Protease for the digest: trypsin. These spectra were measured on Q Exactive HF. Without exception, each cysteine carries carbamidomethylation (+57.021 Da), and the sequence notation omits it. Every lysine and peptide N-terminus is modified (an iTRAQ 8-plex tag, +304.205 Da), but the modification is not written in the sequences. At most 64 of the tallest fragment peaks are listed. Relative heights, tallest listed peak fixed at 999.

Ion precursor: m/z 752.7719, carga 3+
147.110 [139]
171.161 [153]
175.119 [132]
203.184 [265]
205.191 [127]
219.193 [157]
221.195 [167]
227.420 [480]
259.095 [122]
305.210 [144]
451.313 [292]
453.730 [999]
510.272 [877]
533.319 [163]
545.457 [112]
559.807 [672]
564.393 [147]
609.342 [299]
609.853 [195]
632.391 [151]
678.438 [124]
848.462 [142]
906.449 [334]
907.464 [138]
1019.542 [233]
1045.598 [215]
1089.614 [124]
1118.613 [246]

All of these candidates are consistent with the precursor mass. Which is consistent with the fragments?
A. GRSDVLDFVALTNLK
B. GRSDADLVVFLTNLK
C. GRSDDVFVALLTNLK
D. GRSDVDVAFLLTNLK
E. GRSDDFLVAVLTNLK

B fits best. Count the b and y ions that match: 3 for A, 10 for B, 3 for C, 3 for D and 3 for E.

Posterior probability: 0.99
What each peak is:
* 451.31 = y1
* 564.39 = y2
* 678.44 = y3
* 906.45 = b6
* 453.73 = b6^2
* 1019.54 = b7
* 510.27 = b7^2
* 1118.61 = b8
* 559.81 = b8^2
* 609.34 = b9^2
* 305.21 = whole tag